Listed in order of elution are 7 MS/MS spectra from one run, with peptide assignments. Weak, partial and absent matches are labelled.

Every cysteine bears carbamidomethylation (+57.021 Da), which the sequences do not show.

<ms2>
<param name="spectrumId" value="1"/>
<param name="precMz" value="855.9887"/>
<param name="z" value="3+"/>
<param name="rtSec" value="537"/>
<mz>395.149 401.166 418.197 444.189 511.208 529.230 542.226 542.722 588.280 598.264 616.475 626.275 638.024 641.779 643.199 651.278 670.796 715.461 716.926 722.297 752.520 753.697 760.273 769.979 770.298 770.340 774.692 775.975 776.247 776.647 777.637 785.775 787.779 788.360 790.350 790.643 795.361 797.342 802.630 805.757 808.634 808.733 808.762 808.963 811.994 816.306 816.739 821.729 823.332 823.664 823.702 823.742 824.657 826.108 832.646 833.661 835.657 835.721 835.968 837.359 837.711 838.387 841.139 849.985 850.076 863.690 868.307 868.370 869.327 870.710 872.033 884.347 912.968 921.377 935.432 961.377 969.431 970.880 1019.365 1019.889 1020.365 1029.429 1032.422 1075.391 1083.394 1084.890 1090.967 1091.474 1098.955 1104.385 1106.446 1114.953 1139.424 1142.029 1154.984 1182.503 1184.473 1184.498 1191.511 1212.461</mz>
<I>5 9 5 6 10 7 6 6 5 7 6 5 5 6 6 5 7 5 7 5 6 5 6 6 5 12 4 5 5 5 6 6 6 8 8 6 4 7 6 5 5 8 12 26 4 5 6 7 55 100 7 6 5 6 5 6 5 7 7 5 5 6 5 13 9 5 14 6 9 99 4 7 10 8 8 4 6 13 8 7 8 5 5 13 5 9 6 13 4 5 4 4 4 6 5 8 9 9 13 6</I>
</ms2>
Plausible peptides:
- AAEEQGDDQDS(ph)EKSKPAGS(ph)DGER: uncertain
- AAEEQGDDQDSEKS(ph)KPAGS(ph)DGER: outside chance
- AAEEQGDDQDS(ph)EKS(ph)KPAGSDGER: outside chance
Fragment ions (first sequence): 401.17 b4+ | 511.21 b5-H2O+ | 529.23 b5+ | 542.23 y10++ | 643.20 y5+ | 670.80 y12++ | 770.34 y8-H3PO4+ | 785.78 b14++ | 808.63 y21+++ | 816.31 b8+ | 823.33 precursor-H3PO4+++ | 823.66 precursor-H3PO4+++ isotope | 849.99 precursor-H2O+++ | 868.31 y8+ | 884.35 y16-H3PO4++ | 1019.37 y18++ | 1083.39 y19++ | 1098.96 y20-H3PO4++ | 1139.42 y20-NH3++ | 1212.46 y21++

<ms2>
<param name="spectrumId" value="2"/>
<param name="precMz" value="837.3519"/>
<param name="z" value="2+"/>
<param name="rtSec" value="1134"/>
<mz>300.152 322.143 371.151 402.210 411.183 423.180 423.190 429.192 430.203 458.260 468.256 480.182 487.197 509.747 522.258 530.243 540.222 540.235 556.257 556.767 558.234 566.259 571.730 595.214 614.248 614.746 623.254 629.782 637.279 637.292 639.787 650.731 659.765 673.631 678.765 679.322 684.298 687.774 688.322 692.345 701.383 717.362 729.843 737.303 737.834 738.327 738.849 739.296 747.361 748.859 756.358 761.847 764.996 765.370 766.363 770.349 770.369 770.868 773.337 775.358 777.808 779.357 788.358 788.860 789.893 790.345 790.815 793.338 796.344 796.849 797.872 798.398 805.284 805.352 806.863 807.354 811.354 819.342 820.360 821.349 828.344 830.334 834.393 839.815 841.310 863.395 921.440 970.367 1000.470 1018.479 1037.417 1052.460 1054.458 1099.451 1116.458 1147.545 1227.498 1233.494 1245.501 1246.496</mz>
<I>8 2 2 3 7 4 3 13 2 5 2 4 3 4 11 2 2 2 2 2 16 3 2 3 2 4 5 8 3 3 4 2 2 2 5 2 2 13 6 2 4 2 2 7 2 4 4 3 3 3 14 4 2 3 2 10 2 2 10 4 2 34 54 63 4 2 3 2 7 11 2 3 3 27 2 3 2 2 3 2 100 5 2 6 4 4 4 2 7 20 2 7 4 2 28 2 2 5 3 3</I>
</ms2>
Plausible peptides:
- EAVEEPSS(ph)KDVM(ox)EK: uncertain
- EAVEEPS(ph)SKDVM(ox)EK: uncertain
Fragment ions (first sequence): 300.15 b3+ | 411.18 b4-H2O+ | 423.19 y3+ | 429.19 b4+ | 458.26 y4-CH4SO+ | 480.18 int. PSS(ph)K | 509.75 y9-H3PO4++ | 522.26 y4+ | 530.24 a5+ | 540.24 b5-H2O+ | 558.23 b5+ | 614.25 y10-H2O++ | 614.75 y10-NH3++ | 623.25 y10++ | 637.28 b6-H2O+ | 637.29 y5+ | 678.77 y11-H2O++ | 687.77 y11++ | 688.32 y12-H3PO4++ | 701.38 y6-CH4SO+ | 737.30 y12++ | 747.36 y6-H2O+ | 765.37 y6+ | 788.36 precursor-H3PO4++ | 788.86 precursor-H3PO4++ isotope | 805.35 precursor-CH4SO++ | 811.35 b8-H3PO4+ | 828.34 precursor-H2O++ | 834.39 y7-H3PO4+ | 921.44 y8-H3PO4+ | 1018.48 y9-H3PO4+ | 1037.42 b9+ | 1052.46 y9-CH4SO+ | 1054.46 b10-H3PO4+ | 1099.45 y9-NH3+ | 1116.46 y9+ | 1147.55 y10-H3PO4+ | 1227.50 y10-H2O+ | 1233.49 b11-H2O+ | 1245.50 y10+ | 1246.50 y10+ isotope

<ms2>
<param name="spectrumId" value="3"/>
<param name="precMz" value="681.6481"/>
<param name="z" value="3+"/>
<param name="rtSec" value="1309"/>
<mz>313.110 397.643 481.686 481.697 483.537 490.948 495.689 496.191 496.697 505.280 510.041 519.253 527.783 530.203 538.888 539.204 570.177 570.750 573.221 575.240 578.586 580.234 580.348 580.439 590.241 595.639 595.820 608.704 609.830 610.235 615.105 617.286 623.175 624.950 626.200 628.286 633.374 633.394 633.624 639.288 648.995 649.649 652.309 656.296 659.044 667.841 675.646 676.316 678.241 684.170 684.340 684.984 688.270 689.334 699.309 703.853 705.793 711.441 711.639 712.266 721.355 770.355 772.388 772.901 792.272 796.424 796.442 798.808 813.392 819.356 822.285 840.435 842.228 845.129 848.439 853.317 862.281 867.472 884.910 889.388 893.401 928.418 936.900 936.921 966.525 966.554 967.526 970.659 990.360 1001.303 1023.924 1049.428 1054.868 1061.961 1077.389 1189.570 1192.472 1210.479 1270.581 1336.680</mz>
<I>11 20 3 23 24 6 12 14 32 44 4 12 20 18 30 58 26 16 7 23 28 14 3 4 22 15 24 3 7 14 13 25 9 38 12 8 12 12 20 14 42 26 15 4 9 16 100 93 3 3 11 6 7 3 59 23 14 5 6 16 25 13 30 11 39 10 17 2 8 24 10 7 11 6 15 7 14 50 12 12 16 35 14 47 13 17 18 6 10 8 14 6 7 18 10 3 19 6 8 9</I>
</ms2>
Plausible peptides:
- AVSY(ph)HASGHSVAYKPGGFK: secure
Fragment ions: 495.69 b9++ | 496.19 b9++ isotope | 505.28 y5+ | 530.20 b10-H2O++ | 539.20 b10++ | 595.82 y11++ | 624.95 y17+++ | 633.37 y6+ | 649.00 precursor-H3PO4+++ | 667.84 y13++ | 675.65 precursor-H2O+++ | 705.79 b13++ | 796.44 y7+ | 853.32 b8+ | 867.47 y8+ | 884.91 y16-NH3++ | 893.40 y16++ | 928.42 y17-NH3++ | 936.92 y17++ | 966.55 y9+

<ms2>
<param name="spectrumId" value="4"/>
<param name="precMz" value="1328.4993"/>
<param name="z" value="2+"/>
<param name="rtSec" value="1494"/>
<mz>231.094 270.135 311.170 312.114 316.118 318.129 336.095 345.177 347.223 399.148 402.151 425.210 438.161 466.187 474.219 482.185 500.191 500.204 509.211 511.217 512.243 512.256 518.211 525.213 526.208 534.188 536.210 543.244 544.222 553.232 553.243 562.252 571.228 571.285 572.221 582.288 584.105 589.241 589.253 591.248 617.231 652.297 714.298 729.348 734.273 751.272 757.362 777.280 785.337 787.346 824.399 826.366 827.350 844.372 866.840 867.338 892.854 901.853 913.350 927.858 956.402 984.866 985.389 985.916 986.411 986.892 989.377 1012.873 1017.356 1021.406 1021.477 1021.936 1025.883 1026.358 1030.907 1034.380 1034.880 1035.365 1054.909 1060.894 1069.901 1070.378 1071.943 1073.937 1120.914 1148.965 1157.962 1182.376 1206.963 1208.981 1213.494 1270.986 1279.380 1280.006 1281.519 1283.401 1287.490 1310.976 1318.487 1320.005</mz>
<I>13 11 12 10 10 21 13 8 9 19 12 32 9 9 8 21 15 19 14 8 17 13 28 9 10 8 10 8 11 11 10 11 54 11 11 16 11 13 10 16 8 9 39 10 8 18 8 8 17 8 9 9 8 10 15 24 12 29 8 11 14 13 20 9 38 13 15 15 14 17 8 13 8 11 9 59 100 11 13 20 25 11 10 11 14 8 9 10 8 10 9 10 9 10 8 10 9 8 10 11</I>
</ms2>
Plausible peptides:
- DETATAPAS(ph)PTTDSCDGNASDSSYR: favoured
- DETATAPASPTT(ph)DSCDGNASDSSYR: outside chance
- DETATAPASPT(ph)TDSCDGNASDSSYR: outside chance
Fragment ions (first sequence): 318.13 a3+ | 336.10 int. PAS(ph) | 345.18 int. TATA | 399.15 b4-H2O+ | 425.21 y3+ | 500.20 b5-H2O+ | 512.24 y4+ | 518.21 b5+ | 571.23 b6-H2O+ | 589.24 b6+ | 714.30 y6+ | 785.34 y7+ | 826.37 b9-H3PO4+ | 866.84 y16++ | 867.34 y16++ isotope | 956.40 y9+ | 985.39 y19-H3PO4++ | 1025.88 y19-NH3++ | 1034.38 y19++ | 1034.88 y19++ isotope | 1060.89 y20-H2O++ | 1069.90 y20++ | 1270.99 y24++ | 1318.49 y12+ | 1320.01 precursor-NH3++

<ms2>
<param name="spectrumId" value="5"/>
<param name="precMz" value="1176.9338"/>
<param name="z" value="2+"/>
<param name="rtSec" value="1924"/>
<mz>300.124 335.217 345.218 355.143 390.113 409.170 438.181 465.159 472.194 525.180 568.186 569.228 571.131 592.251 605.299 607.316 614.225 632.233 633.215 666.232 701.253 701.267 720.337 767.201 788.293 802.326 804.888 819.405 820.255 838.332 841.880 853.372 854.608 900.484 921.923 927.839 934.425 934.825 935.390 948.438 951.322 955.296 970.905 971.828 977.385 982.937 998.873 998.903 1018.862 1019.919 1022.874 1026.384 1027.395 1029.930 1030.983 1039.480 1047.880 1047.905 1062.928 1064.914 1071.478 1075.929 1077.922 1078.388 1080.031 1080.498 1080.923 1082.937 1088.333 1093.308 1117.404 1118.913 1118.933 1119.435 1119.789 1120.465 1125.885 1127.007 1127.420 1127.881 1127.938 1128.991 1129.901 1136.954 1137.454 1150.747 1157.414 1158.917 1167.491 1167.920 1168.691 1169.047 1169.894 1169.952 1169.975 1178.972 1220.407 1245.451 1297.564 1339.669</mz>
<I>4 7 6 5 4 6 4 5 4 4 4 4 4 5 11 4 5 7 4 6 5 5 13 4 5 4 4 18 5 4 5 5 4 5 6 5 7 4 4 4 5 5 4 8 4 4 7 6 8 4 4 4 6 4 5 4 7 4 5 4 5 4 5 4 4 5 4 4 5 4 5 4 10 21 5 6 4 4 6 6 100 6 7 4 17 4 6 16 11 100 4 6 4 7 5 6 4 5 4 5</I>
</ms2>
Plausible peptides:
- EEGRCS(ph)SSDDDTDVDMEGLR: uncertain
- EEGRCSS(ph)SDDDTDVDMEGLR: outside chance
- EEGRCSSS(ph)DDDTDVDMEGLR: outside chance
Fragment ions (first sequence): 345.22 y3+ | 605.30 y5+ | 614.23 b5-H2O+ | 632.23 b5+ | 701.27 b6-H3PO4+ | 720.34 y6+ | 788.29 b7-H3PO4+ | 819.41 y7+ | 934.43 y8+ | 955.30 b8-H2O+ | 998.90 y18-H3PO4++ | 1047.88 y18++ | 1088.33 b9+ | 1127.94 precursor-H3PO4++ | 1167.92 precursor-H2O++ | 1220.41 b11-H3PO4+

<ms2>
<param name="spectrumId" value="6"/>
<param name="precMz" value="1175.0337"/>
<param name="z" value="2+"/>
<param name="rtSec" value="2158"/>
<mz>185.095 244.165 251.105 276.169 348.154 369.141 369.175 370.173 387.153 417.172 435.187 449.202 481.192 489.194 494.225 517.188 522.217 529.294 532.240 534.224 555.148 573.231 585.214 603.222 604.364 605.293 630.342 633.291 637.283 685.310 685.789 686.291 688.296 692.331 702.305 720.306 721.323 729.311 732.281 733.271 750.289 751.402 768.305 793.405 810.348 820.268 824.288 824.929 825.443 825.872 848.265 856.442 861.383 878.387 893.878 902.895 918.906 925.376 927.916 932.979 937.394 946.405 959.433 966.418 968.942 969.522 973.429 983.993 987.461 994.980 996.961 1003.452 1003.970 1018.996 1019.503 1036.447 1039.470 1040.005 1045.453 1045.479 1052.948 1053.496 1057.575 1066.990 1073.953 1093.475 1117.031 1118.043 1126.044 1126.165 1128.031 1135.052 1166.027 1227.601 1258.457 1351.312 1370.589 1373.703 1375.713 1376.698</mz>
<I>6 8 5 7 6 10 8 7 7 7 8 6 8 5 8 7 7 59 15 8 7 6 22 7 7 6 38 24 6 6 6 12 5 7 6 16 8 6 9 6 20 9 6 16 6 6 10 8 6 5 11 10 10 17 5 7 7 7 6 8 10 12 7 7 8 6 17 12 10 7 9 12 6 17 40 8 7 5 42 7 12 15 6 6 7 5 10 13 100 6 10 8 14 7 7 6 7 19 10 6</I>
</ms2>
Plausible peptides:
- S(ph)ESTSEFKPGYSLHDTSVAVK: favoured
- SES(ph)TSEFKPGYSLHDTSVAVK: outside chance
Fragment ions (first sequence): 387.15 b4-H3PO4+ | 603.22 b6-H3PO4+ | 604.36 y6+ | 750.29 b7-H3PO4+ | 751.40 y14++ | 820.27 a7+ | 824.93 y15++ | 848.27 b7+ | 856.44 y8+ | 878.39 b8-H3PO4+ | 932.98 y17++ | 969.52 y9+ | 1003.45 b19-H3PO4++ | 1093.48 b20-NH3++ | 1126.04 precursor-H3PO4++ | 1166.03 precursor-H2O++ | 1373.70 y13+

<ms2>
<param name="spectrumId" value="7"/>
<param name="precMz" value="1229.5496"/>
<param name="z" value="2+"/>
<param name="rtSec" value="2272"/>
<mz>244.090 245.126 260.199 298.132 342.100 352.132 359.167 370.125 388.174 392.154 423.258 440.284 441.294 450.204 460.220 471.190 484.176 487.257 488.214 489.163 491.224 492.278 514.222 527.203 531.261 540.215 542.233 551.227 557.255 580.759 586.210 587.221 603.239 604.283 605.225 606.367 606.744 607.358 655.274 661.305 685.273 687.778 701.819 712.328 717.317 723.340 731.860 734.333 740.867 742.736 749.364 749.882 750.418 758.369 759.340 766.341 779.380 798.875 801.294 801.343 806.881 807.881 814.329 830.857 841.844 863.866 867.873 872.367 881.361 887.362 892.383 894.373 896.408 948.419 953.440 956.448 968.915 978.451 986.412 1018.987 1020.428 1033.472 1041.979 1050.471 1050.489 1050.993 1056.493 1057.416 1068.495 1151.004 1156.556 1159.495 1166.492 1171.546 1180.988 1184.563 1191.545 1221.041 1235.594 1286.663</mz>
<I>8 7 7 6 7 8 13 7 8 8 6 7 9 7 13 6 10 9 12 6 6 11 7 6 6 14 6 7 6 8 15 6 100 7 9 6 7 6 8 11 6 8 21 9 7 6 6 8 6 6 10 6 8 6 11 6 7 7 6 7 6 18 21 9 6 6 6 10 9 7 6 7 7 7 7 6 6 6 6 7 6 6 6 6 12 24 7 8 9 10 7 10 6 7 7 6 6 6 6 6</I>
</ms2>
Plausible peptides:
- EIPFNEDPNPNTHSSGPST(ph)PLK: uncertain
- EIPFNEDPNPNTHSSGPS(ph)TPLK: outside chance
- EIPFNEDPNPNTHS(ph)SGPSTPLK: outside chance
- EIPFNEDPNPNTHSS(ph)GPSTPLK: outside chance
Fragment ions (first sequence): 260.20 y2+ | 440.28 y4-H3PO4+ | 487.26 b4+ | 701.82 y13++ | 712.33 b6-H2O+ | 758.37 y15-H3PO4++ | 779.38 y7+ | 953.44 y9+ | 986.41 y18++ | 1191.55 y11+ | 1221.04 precursor-NH3++

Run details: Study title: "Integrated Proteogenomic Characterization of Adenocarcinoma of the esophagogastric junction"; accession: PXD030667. The sample analysed here came from Homo sapiens. Protease used: trypsin. Acquired on autoflex.